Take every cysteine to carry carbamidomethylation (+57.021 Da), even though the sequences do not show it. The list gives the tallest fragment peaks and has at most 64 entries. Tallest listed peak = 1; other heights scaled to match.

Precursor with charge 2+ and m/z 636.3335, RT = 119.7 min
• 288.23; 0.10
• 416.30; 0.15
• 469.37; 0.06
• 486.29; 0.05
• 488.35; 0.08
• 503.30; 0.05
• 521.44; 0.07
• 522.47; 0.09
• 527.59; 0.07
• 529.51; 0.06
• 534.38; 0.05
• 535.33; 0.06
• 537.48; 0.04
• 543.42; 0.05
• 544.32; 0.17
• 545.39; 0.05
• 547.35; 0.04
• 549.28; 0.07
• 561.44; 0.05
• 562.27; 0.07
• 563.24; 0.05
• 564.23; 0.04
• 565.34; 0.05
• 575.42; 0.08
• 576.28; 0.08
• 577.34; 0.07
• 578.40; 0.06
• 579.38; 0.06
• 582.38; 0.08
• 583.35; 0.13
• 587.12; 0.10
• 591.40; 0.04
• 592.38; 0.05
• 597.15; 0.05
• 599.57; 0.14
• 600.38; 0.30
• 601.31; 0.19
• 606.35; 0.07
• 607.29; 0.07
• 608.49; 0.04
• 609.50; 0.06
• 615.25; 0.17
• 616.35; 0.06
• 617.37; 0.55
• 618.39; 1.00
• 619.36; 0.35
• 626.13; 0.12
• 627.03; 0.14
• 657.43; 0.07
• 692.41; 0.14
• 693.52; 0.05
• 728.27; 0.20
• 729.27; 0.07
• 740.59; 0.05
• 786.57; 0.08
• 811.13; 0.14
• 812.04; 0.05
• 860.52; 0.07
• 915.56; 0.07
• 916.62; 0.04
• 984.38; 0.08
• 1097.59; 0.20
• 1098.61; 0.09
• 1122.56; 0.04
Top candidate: [+27.9949]-SIQEELQQLR
Conf.: 85%
Alternatives: n/a
PTMs: formylation on the N-terminus
Formula: C53H90N16O20
Calculated mass: 1270.6517 Da
Error: +0.6 ppm
Explained intensity: 25%
Bond coverage: 8 of 9
From protein: Plectin (PLEC, Q15149)
Precursor neutral mass: 1270.652 Da
Residues the ladder does not order: S1-I2
Labelled peaks: y2 = 288.23, y3 = 416.30, b4 = 486.29, y8 2+ = 522.47, y4 = 544.32, y4 isotope = 545.39, b5 = 615.25, b5 isotope = 616.35, y5 = 657.43, b6 = 728.27, b6 isotope = 729.27, y6 = 786.57, y7 = 915.56, y7 isotope = 916.62, b8 = 984.38, b9 = 1097.59, b9 isotope = 1098.61

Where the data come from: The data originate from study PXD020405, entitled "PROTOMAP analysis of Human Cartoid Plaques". Origin (species): Homo sapiens. Sample conditions: material: carotid atherosclerotic plaque tissue; clinical group: carotid atherosclerosis; method: SDS-PAGE in-gel tryptic digest, label-free LC-MS/MS; fraction: gel band 1. The proteins had been digested by trypsin. Fragmentation = CID. Fragment m/z values are accurate only to about 0.5.